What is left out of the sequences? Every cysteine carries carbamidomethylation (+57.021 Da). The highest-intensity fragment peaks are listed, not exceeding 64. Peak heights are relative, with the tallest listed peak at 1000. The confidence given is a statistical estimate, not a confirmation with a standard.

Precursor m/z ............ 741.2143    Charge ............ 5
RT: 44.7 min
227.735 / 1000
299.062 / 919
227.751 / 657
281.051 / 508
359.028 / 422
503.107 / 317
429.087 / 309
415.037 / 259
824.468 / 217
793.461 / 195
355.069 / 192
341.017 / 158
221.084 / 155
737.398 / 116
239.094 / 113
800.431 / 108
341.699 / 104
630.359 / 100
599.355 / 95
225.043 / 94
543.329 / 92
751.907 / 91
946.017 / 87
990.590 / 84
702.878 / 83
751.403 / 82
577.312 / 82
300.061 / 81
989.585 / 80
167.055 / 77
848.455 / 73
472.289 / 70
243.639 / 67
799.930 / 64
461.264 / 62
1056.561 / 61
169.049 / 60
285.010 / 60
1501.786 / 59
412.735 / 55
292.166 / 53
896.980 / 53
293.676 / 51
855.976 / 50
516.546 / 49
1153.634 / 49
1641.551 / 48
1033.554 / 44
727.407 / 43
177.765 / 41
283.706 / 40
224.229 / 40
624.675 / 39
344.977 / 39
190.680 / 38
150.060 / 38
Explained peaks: 472.289 y4, 543.329 y5, 1056.561 y10, 1153.634 y11, 577.312 y11(2+), 702.878 y14(2+), 1501.786 y15, 751.403 y15(2+), 799.930 y16(2+), 848.455 y17(2+), 896.980 y18(2+), 989.585 b10, 751.907 y15(2+) 13C, 800.431 y16(2+) 13C, 990.590 b10 13C
Ranking:
1) PVPPPPPPPLPPPPPPLGAPPPPPPPGPPISTDAPSLR	probable, 90%
PTMs: none | Formula: C179H273N41O44 | Monoisotopic mass: 3701.0385 Da | Precursor mass error: -0.9 ppm | Cleavages seen: 10 of 37 | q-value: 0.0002

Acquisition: For digestion, trypsin was used. The technique used to fragment the peptides was HCD.